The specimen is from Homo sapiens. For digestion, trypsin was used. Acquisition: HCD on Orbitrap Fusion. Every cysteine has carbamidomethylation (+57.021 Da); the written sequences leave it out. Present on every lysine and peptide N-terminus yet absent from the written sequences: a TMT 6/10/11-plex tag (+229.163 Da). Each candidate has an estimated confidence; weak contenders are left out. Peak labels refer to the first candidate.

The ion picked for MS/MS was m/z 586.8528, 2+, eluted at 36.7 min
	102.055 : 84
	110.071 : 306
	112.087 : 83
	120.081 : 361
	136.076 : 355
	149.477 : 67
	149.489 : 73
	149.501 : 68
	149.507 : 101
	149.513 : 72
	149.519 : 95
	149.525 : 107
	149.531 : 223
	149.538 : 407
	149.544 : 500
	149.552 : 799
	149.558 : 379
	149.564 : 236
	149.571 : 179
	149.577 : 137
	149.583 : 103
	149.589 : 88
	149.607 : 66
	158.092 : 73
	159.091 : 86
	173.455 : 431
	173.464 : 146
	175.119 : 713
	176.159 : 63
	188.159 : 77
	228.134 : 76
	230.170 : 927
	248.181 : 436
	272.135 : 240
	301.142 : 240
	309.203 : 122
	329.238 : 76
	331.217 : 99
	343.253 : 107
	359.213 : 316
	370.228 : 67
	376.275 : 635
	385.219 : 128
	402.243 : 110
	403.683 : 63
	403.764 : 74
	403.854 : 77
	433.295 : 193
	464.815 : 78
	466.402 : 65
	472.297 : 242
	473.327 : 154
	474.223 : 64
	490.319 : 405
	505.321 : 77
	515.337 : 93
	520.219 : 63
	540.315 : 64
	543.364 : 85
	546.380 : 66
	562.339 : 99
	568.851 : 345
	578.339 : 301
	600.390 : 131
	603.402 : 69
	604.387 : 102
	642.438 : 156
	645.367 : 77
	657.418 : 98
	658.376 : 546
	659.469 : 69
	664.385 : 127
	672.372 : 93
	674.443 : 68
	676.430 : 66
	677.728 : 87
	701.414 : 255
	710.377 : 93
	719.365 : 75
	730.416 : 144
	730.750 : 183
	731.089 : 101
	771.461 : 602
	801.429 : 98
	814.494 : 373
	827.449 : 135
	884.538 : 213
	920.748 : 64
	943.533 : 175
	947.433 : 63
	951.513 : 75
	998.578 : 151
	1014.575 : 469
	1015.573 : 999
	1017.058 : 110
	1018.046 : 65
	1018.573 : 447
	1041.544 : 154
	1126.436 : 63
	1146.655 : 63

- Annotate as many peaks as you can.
  - 175.119: y1
- 402.243: y3
- 701.414: y5
- 814.494: y6
- 359.213: b1
- 472.297: b2
- 658.376: b3
- 771.461: b4
- 884.538: b5
- 158.092: y1-NH3
- 272.135: y2-NH3
- 385.219: y3-NH3
- 331.217: a1
- 578.339: prec-NH3²⁺
- 102.055: imm(E)
- 112.087: imm(R-NH3)
- 159.091: imm(W)
- 230.170: whole tag

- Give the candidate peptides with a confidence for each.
  ELWILNR
Estimated confidence: very high, 99%

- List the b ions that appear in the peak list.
  b1, b2, b3, b4 and b5.

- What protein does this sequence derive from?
  Aminopeptidase N (ANPEP, P15144), residues 837 to 843.

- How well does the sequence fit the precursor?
  m/z calculated: 586.8531. Resulting error: -0.5 ppm.